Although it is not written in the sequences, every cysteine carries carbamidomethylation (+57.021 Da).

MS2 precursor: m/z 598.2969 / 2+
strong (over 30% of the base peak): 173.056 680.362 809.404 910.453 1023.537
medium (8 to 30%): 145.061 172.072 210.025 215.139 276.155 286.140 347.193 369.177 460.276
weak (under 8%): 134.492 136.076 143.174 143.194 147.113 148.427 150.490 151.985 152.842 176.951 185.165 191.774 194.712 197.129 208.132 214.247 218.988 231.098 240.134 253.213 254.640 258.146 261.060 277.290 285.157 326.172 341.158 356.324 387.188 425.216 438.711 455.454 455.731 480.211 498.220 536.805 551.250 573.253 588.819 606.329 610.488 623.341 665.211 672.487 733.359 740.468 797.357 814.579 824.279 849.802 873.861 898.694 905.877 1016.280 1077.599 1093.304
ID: [Carbamyl]-EITEGYLAEK
Match probability: 0.90
Theoretical neutral mass: 1194.5768 Da
Precursor error: +2.0 ppm
Share of listed intensity explained: 66%
Bonds covered: 9 of 9
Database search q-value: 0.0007
Observed mass: 1194.579 Da
Fragment ions: 147.113 [y1], 276.155 [y2], 347.193 [y3], 460.276 [y4], 623.341 [y5], 680.362 [y6], 809.404 [y7], 910.453 [y8], 455.731 [y8^2], 1023.537 [y9], 173.056 [b1], 286.140 [b2], 387.188 [b3], 573.253 [b5], 369.177 [b3-18], 498.220 [b4-18], 145.061 [a1], 258.146 [a2], 197.129 [IT-18 internal], 215.139 [IT internal], 231.098 [TE internal], 136.076 [imm. Y]

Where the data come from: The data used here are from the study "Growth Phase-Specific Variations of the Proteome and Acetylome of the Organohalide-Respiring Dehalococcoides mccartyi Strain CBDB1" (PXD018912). The sample was sourced from Dehalococcoides mccartyi CBDB1. Digestion was done with trypsin.